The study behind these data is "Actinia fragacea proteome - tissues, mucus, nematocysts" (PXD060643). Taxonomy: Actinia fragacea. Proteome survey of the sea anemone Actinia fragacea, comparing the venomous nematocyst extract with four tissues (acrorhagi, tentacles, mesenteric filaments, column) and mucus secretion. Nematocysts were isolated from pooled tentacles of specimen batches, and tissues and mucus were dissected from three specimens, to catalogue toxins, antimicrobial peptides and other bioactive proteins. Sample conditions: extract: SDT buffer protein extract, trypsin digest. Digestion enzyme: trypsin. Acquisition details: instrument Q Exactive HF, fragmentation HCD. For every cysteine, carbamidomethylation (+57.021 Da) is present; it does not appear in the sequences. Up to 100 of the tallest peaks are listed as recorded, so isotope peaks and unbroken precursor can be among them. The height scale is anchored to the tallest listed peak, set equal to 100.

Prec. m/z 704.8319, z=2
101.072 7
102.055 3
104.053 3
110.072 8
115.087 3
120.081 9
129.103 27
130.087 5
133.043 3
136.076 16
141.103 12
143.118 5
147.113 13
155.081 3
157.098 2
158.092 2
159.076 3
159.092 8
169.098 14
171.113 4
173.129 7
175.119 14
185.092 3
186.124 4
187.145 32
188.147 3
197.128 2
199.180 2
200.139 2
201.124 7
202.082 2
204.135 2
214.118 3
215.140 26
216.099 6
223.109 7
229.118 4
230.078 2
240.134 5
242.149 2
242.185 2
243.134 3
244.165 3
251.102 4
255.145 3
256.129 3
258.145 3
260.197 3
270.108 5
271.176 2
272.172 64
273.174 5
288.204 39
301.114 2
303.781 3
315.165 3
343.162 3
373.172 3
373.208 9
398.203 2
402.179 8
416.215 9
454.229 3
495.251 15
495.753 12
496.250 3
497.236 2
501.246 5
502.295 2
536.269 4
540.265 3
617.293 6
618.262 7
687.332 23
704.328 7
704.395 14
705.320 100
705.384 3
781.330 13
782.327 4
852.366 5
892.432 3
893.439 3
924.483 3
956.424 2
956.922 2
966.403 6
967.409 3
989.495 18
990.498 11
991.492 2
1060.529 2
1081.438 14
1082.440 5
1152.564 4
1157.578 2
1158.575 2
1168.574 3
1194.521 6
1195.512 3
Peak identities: 175.119 -> y1 +R | 272.172 -> y2 +P | 618.262 -> y5 +ACD | 781.330 -> y6 +Y | 852.366 -> y7 +A | 966.403 -> y8 +N | 1081.438 -> y9 +D | 1194.521 -> y10 +I | 215.140 -> b2 +TL | 158.092 -> y1-17 | 255.145 -> y2-17 | 197.128 -> b2-18 | 540.265 -> b5-17 | 187.145 -> a2 | 301.114 -> int. DNA | 343.162 -> int. IDN | 133.043 -> imm. C(cam) | 136.076 -> imm. Y | 188.147 -> a2 M+1 | 273.174 -> y2 M+1 | 782.327 -> y6 M+1 | 967.409 -> y8 M+1 | 1082.440 -> y9 M+1
Call: TLIDNAYACDPR
Match probability: 99%
Elemental formula: C59H93N17O21S
Calculated mass: 1407.6453 Da
Precursor mass error: +2.8 ppm
Share of listed intensity explained: 31%
Protein match: DnaJ homolog subfamily C member 2 (LOC116301084, A0A6P8IGU4)